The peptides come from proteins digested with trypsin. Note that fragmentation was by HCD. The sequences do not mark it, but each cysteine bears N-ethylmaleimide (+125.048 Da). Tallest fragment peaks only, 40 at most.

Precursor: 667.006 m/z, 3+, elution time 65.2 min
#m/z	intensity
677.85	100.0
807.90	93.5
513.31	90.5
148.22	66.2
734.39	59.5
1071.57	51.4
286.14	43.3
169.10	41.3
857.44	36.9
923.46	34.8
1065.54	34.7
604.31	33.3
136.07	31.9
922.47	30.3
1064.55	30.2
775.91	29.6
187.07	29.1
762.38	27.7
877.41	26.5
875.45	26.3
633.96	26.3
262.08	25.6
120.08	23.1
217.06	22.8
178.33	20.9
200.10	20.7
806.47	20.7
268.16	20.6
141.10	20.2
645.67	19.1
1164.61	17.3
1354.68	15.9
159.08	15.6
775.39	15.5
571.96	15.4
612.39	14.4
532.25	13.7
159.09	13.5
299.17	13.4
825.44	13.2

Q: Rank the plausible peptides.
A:
1) GEVVM[+15.9949]IFGTQDGHVPLAGR: 99%

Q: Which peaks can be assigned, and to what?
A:
ion	m/z
y5	513.31
y6	612.39
y8	806.47
y12++	604.31
y13	1354.68
y13++	677.85
y14++	734.39
y15++	807.90
y16++	857.44
y16+++	571.96
b2	187.07
b3	286.14
b5	532.25
y15-CH4SO++	775.91
y16-CH4SO++	825.44
a2	159.08
prec-CH4SO+++	645.67
Imm-F	120.08